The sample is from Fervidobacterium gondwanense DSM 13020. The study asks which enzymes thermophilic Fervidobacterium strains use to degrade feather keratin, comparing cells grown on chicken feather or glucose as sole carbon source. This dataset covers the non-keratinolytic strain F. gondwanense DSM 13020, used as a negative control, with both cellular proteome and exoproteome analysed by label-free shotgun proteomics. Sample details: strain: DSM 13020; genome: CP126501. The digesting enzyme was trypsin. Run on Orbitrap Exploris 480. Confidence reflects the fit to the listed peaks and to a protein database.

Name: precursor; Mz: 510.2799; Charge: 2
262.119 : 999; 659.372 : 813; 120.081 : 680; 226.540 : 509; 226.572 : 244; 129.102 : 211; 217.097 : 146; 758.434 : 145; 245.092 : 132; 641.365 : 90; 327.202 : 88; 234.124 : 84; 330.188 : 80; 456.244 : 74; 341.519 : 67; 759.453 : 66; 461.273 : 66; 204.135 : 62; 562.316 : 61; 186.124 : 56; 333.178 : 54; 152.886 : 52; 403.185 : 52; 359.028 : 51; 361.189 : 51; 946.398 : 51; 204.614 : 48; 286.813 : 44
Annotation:
120.081	imm. F
129.102	y1-H2O
186.124	y2-H2O
204.135	y2
234.124	a2
245.092	b2-NH3
262.119	b2
327.202	internal PTK
330.188	y6++
333.178	y3
361.189	b3
456.244	internal PTKE
461.273	y4
562.316	y5
641.365	y6-H2O
659.372	y6
758.434	y7
Assignment: FNVPTKEGK (prob. 99%)
Elemental formula: C46H74N12O14
Monoisotopic mass: 1018.5447 Da
Error: +0.5 ppm
Bonds covered: 6 of 8
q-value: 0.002
From protein: Phosphoglycerate kinase (pgk, A0A1M7T5Y9)
Position in protein: 22-30
Termini: one end was not made by the enzyme
Order not shown by the fragments: F1-N2, G8-K9